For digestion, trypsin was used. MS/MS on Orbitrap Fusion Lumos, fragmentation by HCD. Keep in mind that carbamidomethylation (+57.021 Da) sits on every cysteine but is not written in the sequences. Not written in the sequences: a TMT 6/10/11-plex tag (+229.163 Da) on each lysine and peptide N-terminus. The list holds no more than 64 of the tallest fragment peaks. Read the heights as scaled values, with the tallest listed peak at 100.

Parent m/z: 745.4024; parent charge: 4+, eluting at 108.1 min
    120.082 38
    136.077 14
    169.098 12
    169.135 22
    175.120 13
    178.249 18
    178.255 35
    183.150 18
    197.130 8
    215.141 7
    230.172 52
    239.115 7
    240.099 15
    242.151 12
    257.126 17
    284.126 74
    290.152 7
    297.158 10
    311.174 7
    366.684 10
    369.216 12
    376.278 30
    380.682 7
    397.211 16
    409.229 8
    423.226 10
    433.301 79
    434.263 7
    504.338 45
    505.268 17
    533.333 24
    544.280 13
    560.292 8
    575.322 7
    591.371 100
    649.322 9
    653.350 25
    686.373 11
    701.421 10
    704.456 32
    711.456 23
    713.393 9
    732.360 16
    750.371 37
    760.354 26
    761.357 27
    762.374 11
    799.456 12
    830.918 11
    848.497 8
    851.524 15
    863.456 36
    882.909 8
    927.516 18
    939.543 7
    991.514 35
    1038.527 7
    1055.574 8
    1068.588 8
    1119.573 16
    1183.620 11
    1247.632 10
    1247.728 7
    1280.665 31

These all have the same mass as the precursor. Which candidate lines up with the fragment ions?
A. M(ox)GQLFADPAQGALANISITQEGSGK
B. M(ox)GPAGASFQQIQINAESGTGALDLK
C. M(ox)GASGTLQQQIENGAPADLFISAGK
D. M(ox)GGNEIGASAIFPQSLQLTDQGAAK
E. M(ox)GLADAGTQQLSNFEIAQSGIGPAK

M(ox)GASGTLQQQIENGAPADLFISAGK, choice C. Matched fragment ions of the b and y series: 2 for A, 1 for B, 14 for C, 1 for D and 1 for E.

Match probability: 0.99
Labelled peaks:
- y_1, 376.278
- y_2, 433.301
- y_3, 504.338
- y_4, 591.371
- y_5, 704.456
- y_6, 851.524
- y_10, 1247.728
- b_3, 505.268
- b_5, 649.322
- b_6, 750.371
- b_7, 863.456
- b_8, 991.514
- b_9, 1119.573
- b_10, 1247.632
- b_6-CH4SO, 686.373
- b_6-H2O, 732.360
- b_7-CH4SO, 799.456
- b_8-CH4SO, 927.516
- b_9-CH4SO, 1055.574
- internal-AP, 169.098
- internal-TL-H2O, 197.130
- internal-TL, 215.141
- internal-LQ, 242.151
- internal-QQ, 257.126
- internal-PAD, 284.126
- internal-GAPA, 297.158
- internal-PADL, 397.211
- internal-PADLF, 544.280
- imm. F, 120.082
- tag ion, 230.172